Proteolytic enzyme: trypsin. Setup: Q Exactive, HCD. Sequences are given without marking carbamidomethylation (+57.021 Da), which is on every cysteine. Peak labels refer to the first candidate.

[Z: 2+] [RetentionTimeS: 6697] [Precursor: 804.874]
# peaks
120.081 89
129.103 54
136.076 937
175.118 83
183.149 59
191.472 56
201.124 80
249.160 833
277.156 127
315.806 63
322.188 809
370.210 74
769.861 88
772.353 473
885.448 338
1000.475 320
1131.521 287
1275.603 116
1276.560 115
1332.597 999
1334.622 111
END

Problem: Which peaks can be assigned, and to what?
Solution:
175.118 → y1
322.188 → y2
772.353 → y6
885.448 → y7
1000.475 → y8
1131.521 → y9
1332.597 → y12
277.156 → b2
249.160 → a2
201.124 → internal LS
120.081 → immonium F
136.076 → immonium Y

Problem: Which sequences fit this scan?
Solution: YLGGSMDLSTFDFR
Match confidence: 0.99
Runners-up: none

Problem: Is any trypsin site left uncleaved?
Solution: No site was missed.

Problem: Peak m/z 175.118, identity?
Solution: Peak m/z 175.118 -> y1: the last residue (R), charge 1+.